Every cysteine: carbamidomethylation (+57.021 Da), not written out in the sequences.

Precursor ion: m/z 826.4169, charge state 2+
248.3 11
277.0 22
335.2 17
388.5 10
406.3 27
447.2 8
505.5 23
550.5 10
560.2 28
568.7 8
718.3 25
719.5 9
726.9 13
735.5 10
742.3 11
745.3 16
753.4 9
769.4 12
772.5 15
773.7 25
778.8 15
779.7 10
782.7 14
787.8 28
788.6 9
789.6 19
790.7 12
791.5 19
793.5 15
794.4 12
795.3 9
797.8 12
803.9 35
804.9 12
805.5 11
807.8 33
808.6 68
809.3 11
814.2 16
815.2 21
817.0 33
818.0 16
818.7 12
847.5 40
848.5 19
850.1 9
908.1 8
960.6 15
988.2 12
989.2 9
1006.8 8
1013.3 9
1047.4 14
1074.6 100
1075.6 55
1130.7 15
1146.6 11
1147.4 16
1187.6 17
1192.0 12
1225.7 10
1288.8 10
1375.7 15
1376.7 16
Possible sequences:
1. M[+15.9949]ESTINIENVVASTK - 0.99
Calculated monoisotopic mass: 1650.8135 Da; Error: +3.5 ppm; Cleavages seen: 11 of 14; Precursor neutral mass: 1650.819 Da
Peak assignments: 1074.6 [y10], 1075.6 [y10 iso1], 847.5 [y8], 817.0 [prec-H2O^2], 560.2 [b5-H2O], 406.3 [y4], 718.3 [y7], 505.5 [y5], 277.0 [b2], 848.5 [y8 iso1], 335.2 [y3], 1187.6 [y11], 1147.4 [b10], 960.6 [y9], 1375.7 [y13], 805.5 [b7], 248.3 [y2], 1288.8 [y12], 719.5 [y7 iso1], 447.2 [b4-H2O]

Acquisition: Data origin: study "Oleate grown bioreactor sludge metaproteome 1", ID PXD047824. The peptides come from proteins digested with trypsin. Ion dissociation was performed by CID. Fragments were measured at unit resolution, so match them within 0.5 m/z.